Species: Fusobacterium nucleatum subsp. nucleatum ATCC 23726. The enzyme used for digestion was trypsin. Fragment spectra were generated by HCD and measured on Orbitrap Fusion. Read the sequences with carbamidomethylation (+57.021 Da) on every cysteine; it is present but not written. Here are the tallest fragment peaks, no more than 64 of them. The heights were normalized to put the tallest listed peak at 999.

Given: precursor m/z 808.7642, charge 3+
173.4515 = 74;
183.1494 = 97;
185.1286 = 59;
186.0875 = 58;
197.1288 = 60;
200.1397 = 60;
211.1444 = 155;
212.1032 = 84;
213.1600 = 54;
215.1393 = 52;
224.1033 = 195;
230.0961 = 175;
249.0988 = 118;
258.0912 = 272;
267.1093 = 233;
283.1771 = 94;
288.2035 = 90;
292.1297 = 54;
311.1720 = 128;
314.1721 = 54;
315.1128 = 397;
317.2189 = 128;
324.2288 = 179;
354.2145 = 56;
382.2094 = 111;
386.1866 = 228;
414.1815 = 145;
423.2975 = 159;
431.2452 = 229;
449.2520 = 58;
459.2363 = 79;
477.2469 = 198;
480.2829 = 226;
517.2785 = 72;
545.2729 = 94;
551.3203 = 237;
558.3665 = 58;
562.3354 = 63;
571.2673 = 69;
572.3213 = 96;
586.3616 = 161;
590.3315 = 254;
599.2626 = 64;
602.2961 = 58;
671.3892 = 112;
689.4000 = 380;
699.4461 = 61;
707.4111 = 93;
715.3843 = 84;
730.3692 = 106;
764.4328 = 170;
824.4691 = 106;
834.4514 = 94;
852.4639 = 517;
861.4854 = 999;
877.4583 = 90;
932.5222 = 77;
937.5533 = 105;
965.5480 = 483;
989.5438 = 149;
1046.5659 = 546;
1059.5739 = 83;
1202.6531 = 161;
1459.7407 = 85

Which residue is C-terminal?
It is lysine (K).

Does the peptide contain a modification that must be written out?
No, none.

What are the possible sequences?
1) EHPLIVYIPCGVGGAPGGVAYGLK (prob. 99%)

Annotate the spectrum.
[(861.4854, "y9"), (1046.5659, "y12"), (852.4639, "b7"), (965.5480, "b8"), (315.1128, "PCG internal"), (689.4000, "b6"), (258.0912, "PC internal"), (590.3315, "b5"), (551.3203, "y5"), (267.1093, "b2"), (431.2452, "y9²⁺"), (480.2829, "y4"), (477.2469, "b4"), (324.2288, "PLI internal"), (230.0961, "PC-CO internal"), (764.4328, "y8"), (586.3616, "PLIVY internal"), (1202.6531, "y14"), (423.2975, "PLIV internal"), (211.1444, "PL internal"), (989.5438, "y11"), (414.1815, "PCGV internal"), (317.2189, "y3"), (311.1720, "PGGV internal"), (249.0988, "b2-H2O"), (671.3892, "b6-H2O"), (382.2094, "PGGVA internal"), (824.4691, "a7"), (730.3692, "y16²⁺"), (937.5533, "a8"), (183.1494, "PL-CO internal"), (572.3213, "b5-H2O"), (545.2729, "PGGVAY internal"), (834.4514, "b7-H2O"), (707.4111, "y7"), (1459.7407, "y16"), (212.1032, "PGG internal"), (459.2363, "b4-H2O"), (932.5222, "y10"), (562.3354, "a5"), (699.4461, "PLIVYI internal"), (186.0875, "GGA internal"), (449.2520, "a4"), (213.1600, "IV internal"), (292.1297, "AYG internal")]

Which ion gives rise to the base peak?
m/z: 861.4854 | Ion: y9 | Description: the last 9 residues (PGGVAYGLK), charge 1+

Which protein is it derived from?
Probable D-serine dehydratase (dsdA, Q8RFX6), residues 266 to 289.